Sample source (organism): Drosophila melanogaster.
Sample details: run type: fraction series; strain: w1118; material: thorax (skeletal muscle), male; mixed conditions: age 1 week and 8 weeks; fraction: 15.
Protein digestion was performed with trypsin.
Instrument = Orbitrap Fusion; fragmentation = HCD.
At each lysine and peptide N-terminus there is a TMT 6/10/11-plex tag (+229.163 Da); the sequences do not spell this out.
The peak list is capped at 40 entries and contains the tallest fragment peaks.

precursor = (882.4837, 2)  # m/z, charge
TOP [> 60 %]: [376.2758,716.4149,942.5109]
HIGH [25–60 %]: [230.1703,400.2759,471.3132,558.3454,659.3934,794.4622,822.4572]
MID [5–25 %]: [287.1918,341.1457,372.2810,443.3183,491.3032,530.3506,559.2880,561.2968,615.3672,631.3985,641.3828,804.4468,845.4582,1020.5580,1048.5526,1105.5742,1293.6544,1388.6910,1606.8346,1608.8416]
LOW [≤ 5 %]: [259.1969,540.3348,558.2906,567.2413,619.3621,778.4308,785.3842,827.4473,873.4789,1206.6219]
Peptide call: GLASTYPEPQDK (confidence 0.99)
Modifications: only the fixed ones
Formula: C73[13C]8H128N16[15N]2O25
Matched intensity: 94%
Bonds covered: 11 of 11
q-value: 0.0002
Protein match: Malic enzyme (Men-b, E1JIZ4)
Position in protein: 564-575
Precursor neutral mass: 1762.953 Da
Order not shown by the fragments: none
Ion assignments: tag ion at 230.1703, a1 at 259.1969, b1 at 287.1918, PQD internal at 341.1457, a2 at 372.2810, y1 at 376.2758, b2 at 400.2759, a3 at 443.3183, b3 at 471.3132, y2 at 491.3032, a4 at 530.3506, b4-18 at 540.3348, b4 at 558.3454, PEPQD internal at 567.2413, y3 at 619.3621, a5 at 631.3985, b5-18 at 641.3828, b5 at 659.3934, y4 at 716.4149, a6 at 794.4622, b6-18 at 804.4468, b6 at 822.4572, y5-18 at 827.4473, y5 at 845.4582, precursor-18(2+) at 873.4789, y6 at 942.5109, a8 at 1020.5580, b8 at 1048.5526, y7 at 1105.5742, y8 at 1206.6219, y9 at 1293.6544, b11 at 1388.6910